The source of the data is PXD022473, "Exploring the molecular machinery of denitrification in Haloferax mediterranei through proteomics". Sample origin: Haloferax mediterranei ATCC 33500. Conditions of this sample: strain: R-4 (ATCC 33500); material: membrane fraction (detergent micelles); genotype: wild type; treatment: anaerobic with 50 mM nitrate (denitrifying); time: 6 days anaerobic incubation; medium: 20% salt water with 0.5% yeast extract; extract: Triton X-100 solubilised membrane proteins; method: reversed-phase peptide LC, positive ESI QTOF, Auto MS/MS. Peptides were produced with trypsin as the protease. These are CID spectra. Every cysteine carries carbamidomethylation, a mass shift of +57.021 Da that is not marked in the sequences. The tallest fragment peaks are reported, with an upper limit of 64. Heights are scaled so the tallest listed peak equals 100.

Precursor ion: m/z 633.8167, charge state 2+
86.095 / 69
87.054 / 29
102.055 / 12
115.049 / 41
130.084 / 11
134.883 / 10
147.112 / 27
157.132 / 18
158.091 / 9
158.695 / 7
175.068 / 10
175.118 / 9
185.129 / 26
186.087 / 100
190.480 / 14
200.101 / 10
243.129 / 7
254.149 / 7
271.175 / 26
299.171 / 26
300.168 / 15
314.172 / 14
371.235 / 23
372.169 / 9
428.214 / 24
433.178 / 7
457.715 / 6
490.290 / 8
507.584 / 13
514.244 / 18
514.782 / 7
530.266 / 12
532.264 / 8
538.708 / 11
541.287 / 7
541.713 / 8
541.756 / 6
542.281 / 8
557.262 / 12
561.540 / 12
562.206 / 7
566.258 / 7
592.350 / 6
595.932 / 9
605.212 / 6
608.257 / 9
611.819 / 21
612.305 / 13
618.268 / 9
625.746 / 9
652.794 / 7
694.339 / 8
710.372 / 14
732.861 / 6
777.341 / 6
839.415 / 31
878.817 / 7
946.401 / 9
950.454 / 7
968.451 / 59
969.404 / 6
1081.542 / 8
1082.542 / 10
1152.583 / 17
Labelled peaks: 86.095 [immonium L/I] | 87.054 [a1] | 102.055 [immonium E] | 115.049 [b1] | 130.084 [y1-NH3] | 147.112 [y1] | 157.132 [internal AI-CO] | 158.091 [a2] | 185.129 [internal AI] | 186.087 [b2] | 271.175 [a3] | 299.171 [b3] | 314.172 [internal AIE] | 371.235 [y3-H2O] | 428.214 [b4] | 490.290 [y4] | 532.264 [y9-H2O++] | 557.262 [b5] | 710.372 [y6] | 777.341 [b7] | 839.415 [y7] | 950.454 [y8-H2O] | 968.451 [y8] | 1081.542 [y9] | 1082.542 [y9 iso1] | 1152.583 [y10]
Peptide: (carb)-AAIEEYGTELK
How sure: high, 90%
PTMs: carbamylation on the N-terminus
Formula: C55H87N13O21
Share of listed intensity explained: 64%
Bonds covered: 7 of 10
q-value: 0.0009
Source protein: ABC transporter substrate-binding protein (oppA, I3R270)
Location: 212-222
Precursor neutral mass: 1265.619 Da